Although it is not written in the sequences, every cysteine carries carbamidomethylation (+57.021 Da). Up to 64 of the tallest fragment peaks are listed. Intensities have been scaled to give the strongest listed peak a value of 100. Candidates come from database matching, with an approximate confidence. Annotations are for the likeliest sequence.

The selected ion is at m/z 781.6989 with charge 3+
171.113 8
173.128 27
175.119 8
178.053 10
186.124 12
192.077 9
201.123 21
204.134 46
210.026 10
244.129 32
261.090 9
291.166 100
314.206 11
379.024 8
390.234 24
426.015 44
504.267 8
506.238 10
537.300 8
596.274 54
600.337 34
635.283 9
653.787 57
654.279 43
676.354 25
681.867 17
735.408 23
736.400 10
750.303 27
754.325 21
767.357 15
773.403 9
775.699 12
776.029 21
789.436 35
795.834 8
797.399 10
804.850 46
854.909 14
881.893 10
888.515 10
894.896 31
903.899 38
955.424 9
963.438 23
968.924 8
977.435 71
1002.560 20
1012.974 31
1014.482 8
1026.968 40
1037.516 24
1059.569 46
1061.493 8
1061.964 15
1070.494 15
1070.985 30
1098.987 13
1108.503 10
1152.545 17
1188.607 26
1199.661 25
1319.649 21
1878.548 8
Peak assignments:
- 204.134: y2
- 291.166: y3
- 390.234: y4
- 537.300: y5
- 735.408: y7
- 1037.516: y10
- 1152.545: y11
- 797.399: y15^2+
- 854.909: y16^2+
- 506.238: b4
- 635.283: b5
- 750.303: b6
- 596.274: b10^2+
- 653.787: b11^2+
- 754.325: b13^2+
- 804.850: b14^2+
- 903.899: b16^2+
- 977.435: b17^2+
- 1026.968: b18^2+
- 1070.494: b19^2+
- 1098.987: b20^2+
- 186.124: y2-H2O
- 795.834: b14-H2O^2+
- 894.896: b16-H2O^2+
- 968.924: b17-NH3^2+
- 1061.493: b19-H2O^2+
- 1061.964: b19-NH3^2+
- 775.699: p-H2O^3+
- 776.029: p-NH3^3+
- 171.113: VA internal
- 244.129: VSG internal
Proposed peptide: AYRDEDRVADDSNTPTFVSGK
Conf.: very high, 99%
Modified residues: none
Elemental formula: C98H151N29O38
Precursor mass error: -1.1 ppm
Backbone bonds with an ion: 12 of 20
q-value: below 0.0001
Neutral mass: 2342.075 Da
Order not shown by the fragments: A1-D4, R7-D10, S12-N13, P15-T16

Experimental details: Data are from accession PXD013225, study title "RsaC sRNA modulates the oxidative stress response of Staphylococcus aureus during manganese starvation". Source organism: Staphylococcus aureus. Sample conditions: material: cytoplasmic proteins; method: label-free nanoLC-MS/MS. Digestion: trypsin.